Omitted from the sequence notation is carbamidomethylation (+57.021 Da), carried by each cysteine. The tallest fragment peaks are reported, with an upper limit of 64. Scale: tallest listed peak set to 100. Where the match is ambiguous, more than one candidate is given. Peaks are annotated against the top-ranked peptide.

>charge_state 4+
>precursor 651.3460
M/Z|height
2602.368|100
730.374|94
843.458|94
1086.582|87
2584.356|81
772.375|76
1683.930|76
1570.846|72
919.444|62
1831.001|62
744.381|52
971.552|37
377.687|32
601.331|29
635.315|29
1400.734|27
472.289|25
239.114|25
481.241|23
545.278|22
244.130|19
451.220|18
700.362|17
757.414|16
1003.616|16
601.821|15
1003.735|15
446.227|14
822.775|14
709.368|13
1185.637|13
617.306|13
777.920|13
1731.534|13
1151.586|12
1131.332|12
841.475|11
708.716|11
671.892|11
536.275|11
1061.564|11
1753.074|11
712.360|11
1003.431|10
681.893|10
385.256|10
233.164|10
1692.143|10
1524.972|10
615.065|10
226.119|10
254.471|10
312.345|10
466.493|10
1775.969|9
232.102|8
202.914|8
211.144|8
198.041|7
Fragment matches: y3+ +PLR (385.256), y4+ +S (472.289), y5+ +E (601.331), y6+ +E (730.374), y7+ +L (843.458), y8+ +K (971.552), y9+ +D (1086.582), y12+ +NTV (1400.734), y13++ +L (757.414), y14+ +G (1570.846), y15+ +I (1683.930), y16+ +F (1831.001), y19++ +PGH (1061.564), b2+ +HT (239.114), b4+ +EL (481.241), b6+ +PG (635.315), b7+ +H (772.375), b8+ +F (919.444), b10++ +IG (545.278), b11++ +L (601.821), b13++ +NT (709.368), y6-H2O+ (712.360), b6-H2O+ (617.306), b7-H2O++ (377.687), b8-H2O++ (451.220), b10-H2O++ (536.275), b13-H2O++ (700.362), a7+ (744.381), precursor+ (2602.368), int LP (211.144), int DK (244.130)
Best candidate: HTELPGHFIGLNTVDKLEESPLR, 99%
Formula: C116H184N32O36 | Calculated mass: 2601.3551 Da | Matched intensity: 76% | Cleavages seen: 16 of 22 | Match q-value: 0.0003 | From protein: Acetyl-CoA carboxylase (ACC1, Q00955) | Protein's organism: Saccharomyces cerevisiae | Precursor neutral mass: 2601.355 Da | Residues whose order the peaks leave open: H1-T2, E3-L4, P5-G6, N12-T13, P21-R23

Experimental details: Organism of origin: Saccharomyces cerevisiae. Conditions of this sample: material: affinity pull-down eluate. Peptides were produced with trypsin as the protease. Note that the instrument was Orbitrap Fusion Lumos. Fragment m/z values are singly charged equivalents where a charge could be assigned, and as recorded otherwise.